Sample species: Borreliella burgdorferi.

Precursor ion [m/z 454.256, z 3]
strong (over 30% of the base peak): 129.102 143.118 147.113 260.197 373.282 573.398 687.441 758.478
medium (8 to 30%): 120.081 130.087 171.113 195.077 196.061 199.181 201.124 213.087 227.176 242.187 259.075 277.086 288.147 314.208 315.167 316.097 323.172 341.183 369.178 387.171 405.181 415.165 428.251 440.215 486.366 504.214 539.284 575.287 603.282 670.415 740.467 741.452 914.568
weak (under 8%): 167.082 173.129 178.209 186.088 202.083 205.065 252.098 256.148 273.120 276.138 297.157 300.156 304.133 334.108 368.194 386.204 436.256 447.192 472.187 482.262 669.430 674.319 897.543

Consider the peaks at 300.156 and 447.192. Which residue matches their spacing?
The gap equals 147.036 and corresponds to methionine (M) with oxidation, which has a residue mass of 147.035.

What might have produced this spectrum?
GIEM(ox)GVANSILIK
Assignment confidence: 99%

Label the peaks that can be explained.
147.113	y1
260.197	y2
373.282	y3
486.366	y4
573.398	y5
687.441	y6
758.478	y7
914.568	y9
171.113	b2
300.156	b3
447.192	b4
504.214	b5
603.282	b6
674.319	b7
129.102	y1-H2O
130.087	y1-NH3
242.187	y2-H2O
669.430	y6-H2O
670.415	y6-NH3
740.467	y7-H2O
741.452	y7-NH3
897.543	y9-NH3
440.215	b5-CH4SO
539.284	b6-CH4SO
143.118	a2
575.287	a6
173.129	SI-CO internal
186.088	AN internal
199.181	IL-CO internal
201.124	SI internal
202.083	NS internal
205.065	M(ox)G internal
227.176	IL internal
259.075	EM(ox)-H2O internal
273.120	ANS internal
277.086	EM(ox) internal
297.157	NSI-H2O internal
304.133	M(ox)GV internal
314.208	SIL internal
315.167	NSI internal
316.097	EM(ox)G-H2O internal
334.108	EM(ox)G internal
386.204	ANSI internal
428.251	NSIL internal

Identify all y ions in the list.
y1, y2, y3, y4, y5, y6, y7 and y9.

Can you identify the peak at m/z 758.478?
m/z 758.478 corresponds to y7, i.e. the last 7 residues (ANSILIK), charge 1+.

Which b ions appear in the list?
b2, b3, b4, b5, b6 and b7.